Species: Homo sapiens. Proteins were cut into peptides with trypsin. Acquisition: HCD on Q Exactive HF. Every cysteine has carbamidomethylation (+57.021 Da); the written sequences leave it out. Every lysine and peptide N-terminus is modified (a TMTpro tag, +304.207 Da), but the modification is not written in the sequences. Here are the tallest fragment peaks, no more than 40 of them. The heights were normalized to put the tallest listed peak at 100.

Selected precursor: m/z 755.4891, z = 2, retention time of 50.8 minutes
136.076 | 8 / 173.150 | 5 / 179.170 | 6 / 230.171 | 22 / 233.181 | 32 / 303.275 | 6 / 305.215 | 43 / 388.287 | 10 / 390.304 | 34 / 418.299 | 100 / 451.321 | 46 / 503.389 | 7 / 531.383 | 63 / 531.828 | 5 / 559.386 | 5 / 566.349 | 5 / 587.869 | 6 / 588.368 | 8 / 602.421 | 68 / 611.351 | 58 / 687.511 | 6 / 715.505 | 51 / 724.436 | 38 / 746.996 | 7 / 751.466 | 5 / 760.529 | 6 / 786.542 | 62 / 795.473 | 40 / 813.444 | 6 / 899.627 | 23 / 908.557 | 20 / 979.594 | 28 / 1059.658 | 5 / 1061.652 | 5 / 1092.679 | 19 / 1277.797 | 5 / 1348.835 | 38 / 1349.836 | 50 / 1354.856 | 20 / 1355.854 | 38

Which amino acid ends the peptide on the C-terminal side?
Lysine, symbol K.

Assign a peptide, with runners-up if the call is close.
1) LIALAICK (0.99)

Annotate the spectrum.
418.30 [b1], 602.42 [b3], 531.38 [b2], 786.54 [b5], 611.35 [y2], 715.51 [b4], 451.32 [y1], 305.22 [tag ion], 795.47 [y4], 724.44 [y3], 390.30 [a1], 979.59 [y6], 899.63 [b6], 908.56 [y5], 1092.68 [y7], 503.39 [a2], 687.51 [a4], 1059.66 [b7]

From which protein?
THO complex subunit 2 (THOC2, Q8NI27), residues 378 to 385.

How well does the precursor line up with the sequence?
The theoretical value, m/z 755.4878, yields a relative error of +1.8 ppm.

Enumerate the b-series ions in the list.
b1, b2, b3, b4, b5, b6 and b7.